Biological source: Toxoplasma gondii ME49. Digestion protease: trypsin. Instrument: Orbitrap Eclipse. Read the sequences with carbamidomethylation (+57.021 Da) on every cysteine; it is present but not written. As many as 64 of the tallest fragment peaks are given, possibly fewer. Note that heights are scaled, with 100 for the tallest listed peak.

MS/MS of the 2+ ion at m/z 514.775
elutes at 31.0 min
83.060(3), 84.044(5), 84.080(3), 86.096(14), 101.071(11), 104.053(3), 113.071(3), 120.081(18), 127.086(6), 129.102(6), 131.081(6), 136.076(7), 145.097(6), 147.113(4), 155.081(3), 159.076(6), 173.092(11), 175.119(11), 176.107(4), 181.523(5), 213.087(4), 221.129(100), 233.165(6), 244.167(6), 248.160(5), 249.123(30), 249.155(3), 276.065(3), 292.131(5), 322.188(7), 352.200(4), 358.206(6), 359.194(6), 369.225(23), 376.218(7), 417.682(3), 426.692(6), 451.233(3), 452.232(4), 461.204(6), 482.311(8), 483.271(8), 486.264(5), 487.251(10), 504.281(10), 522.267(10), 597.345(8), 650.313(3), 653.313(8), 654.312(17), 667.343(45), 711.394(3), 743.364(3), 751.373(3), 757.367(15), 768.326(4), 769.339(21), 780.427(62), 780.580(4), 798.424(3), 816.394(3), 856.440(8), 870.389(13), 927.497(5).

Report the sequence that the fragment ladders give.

The precursor ion (m/z 514.775, charge 2+) has a neutral mass of 1027.535 Da.

y ladder as read from the C-terminus, with water plus a proton (19.018) as the base:
y1 147.113: +128.095 = K
y2 248.160: +101.047 = T
y3 376.218: +128.058 = Q
y4 504.281: +128.063 = Q
y5 667.343: +163.062 = Y
y6 780.427: +113.084 = L/I
y7 927.497: +147.070 = F
Beyond the last y ion, up to the whole peptide (MH+): 101.05 = T

Record: peptide TFLYQQTK, matched; mass 1027.534 Da, calculated. The ladders do not distinguish L from I.

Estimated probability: 0.99
Assigned peaks:
| m/z | ion |
|---|---|
| 147.113 | y1 |
| 248.160 | y2 |
| 376.218 | y3 |
| 504.281 | y4 |
| 667.343 | y5 |
| 780.427 | y6 |
| 927.497 | y7 |
| 249.123 | b2 |
| 129.102 | y1-H2O |
| 358.206 | y3-H2O |
| 359.194 | y3-NH3 |
| 486.264 | y4-H2O |
| 487.251 | y4-NH3 |
| 650.313 | y5-NH3 |
| 221.129 | a2 |
| 292.131 | internal YQ |
| 84.044 | imm Q-NH3 |
| 84.080 | imm K-NH3 |
| 86.096 | imm L/I |
| 101.071 | imm Q |
| 120.081 | imm F |
| 136.076 | imm Y |